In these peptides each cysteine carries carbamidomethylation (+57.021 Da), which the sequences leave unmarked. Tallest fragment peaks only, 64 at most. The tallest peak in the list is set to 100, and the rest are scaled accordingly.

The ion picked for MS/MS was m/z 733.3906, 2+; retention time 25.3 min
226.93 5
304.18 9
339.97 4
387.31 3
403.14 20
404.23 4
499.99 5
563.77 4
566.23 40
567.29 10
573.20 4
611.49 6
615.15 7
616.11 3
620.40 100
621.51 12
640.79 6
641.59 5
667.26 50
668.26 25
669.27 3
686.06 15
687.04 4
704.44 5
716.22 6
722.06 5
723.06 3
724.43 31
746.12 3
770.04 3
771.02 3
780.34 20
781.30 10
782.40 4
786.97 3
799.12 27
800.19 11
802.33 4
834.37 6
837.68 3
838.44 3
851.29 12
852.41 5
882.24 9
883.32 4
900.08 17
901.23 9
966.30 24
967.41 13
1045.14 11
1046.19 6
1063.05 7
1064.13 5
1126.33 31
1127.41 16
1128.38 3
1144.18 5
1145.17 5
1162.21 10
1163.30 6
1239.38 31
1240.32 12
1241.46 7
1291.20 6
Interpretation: LILCDALTYVER 99%
Mass error: +1.4 ppm | Share of listed intensity explained: 77% | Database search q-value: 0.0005 | Measured neutral mass: 1464.767 Da | Order taken from the database: E11-R12
Annotation: 226.93 is b2; 304.18 is y2; 339.97 is b3; 403.14 is y3; 404.23 is y3 iso1; 499.99 is b4; 563.77 is y9²⁺; 566.23 is y4; 567.29 is y4 iso1; 615.15 is b5; 616.11 is b5 iso1; 620.40 is y10²⁺; 667.26 is y5; 686.06 is b6; 687.04 is b6 iso1; 724.43 is precursor-H2O²⁺; 780.34 is y6; 799.12 is b7; 800.19 is b7 iso1; 834.37 is y7-NH3; 851.29 is y7; 852.41 is y7 iso1; 882.24 is b8-H2O; 883.32 is b8-H2O iso1; 900.08 is b8; 901.23 is b8 iso1; 966.30 is y8; 967.41 is y8 iso1; 1126.33 is y9; 1127.41 is y9 iso1; 1162.21 is b10; 1163.30 is b10 iso1; 1239.38 is y10; 1240.32 is y10 iso1

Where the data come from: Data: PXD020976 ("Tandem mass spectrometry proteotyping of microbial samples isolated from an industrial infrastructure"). The proteins were cleaved with trypsin. Acquisition instrument: LTQ Orbitrap. MS2 resolution: low (0.5 m/z tolerance).